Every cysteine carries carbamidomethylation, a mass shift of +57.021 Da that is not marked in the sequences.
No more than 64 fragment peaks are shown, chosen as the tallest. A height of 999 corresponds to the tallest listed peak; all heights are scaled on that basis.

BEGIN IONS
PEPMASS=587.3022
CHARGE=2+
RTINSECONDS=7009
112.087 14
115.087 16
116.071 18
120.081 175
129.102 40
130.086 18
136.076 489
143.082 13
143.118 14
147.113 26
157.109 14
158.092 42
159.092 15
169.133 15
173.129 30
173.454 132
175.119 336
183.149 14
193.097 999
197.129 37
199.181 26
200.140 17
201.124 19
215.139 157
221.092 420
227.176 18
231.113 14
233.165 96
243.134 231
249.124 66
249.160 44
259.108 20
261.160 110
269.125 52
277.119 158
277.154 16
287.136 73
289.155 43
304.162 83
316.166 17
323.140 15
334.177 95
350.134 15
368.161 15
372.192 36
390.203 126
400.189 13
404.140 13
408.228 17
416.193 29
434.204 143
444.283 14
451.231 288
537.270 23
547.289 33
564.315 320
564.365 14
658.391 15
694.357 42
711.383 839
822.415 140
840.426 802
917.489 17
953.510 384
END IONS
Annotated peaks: 175.119 [y1], 304.162 [y2], 451.231 [y3], 564.315 [y4], 711.383 [y5], 840.426 [y6], 953.510 [y7], 221.092 [b2], 334.177 [b3], 157.109 [y1-H2O], 158.092 [y1-NH3], 287.136 [y2-NH3], 434.204 [y3-NH3], 547.289 [y4-NH3], 694.357 [y5-NH3], 822.415 [y6-H2O], 316.166 [b3-H2O], 193.097 [a2], 215.139 [internal LE-CO], 233.165 [internal FL-CO], 243.134 [internal LE], 249.124 [internal EF-CO], 249.160 [internal YL-CO], 259.108 [internal EF-H2O], 261.160 [internal FL], 277.119 [internal EF], 277.154 [internal YL], 372.192 [internal LEF-H2O], 390.203 [internal LEF], 408.228 [internal FLF], 537.270 [internal EFLF], 112.087 [imm. R-NH3], 120.081 [imm. F], 136.076 [imm. Y]
Match: GYLEFLFER
Estimated probability: 0.99
Mods: none
Precursor mass error: +2.8 ppm
Explained intensity: 90%
Backbone bonds with an ion: 7 of 8
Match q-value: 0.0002
Neutral mass: 1172.590 Da
Residues whose order the peaks leave open: G1-Y2

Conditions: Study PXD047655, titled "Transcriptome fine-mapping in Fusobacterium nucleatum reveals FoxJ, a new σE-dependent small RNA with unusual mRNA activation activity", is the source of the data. In terms of species, the sample is from Fusobacterium nucleatum subsp. nucleatum ATCC 23726. Experimental condition: strain: ATCC 23726; material: cells; genome: NZ_CP028109.1. Protein cleavage by trypsin. MS2 spectra: HCD, acquired on Orbitrap Fusion.